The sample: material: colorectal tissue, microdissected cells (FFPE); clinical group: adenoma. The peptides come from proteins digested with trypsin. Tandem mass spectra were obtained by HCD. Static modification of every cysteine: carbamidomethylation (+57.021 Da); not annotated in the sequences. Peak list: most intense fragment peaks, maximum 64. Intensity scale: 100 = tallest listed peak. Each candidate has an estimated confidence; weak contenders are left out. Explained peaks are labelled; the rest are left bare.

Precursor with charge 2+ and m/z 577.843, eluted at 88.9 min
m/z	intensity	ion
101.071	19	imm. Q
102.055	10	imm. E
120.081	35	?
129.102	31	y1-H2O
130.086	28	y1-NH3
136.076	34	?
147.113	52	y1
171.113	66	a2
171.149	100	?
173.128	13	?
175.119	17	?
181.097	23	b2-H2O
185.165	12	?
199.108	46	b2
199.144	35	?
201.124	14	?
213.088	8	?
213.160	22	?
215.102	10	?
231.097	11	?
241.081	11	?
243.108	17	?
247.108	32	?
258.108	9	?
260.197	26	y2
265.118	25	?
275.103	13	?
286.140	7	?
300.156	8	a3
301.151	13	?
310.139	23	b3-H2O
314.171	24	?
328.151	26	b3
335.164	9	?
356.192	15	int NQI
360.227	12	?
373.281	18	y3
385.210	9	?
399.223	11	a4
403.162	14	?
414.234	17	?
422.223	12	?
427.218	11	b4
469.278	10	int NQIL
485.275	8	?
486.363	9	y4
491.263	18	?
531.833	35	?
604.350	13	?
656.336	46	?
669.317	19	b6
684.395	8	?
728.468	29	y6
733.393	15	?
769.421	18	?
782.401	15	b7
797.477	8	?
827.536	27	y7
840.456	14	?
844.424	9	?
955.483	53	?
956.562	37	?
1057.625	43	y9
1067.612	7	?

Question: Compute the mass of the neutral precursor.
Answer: Subtract 1.00728 from the m/z and multiply the result by 2: 1153.671 Da.

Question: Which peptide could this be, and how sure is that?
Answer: PTEVNQILIK - 99%

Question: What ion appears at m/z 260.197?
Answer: m/z 260.197, ion y2, the last 2 residues (IK), charge 1+.

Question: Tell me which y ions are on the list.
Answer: y1, y2, y3, y4, y6, y7 and y9.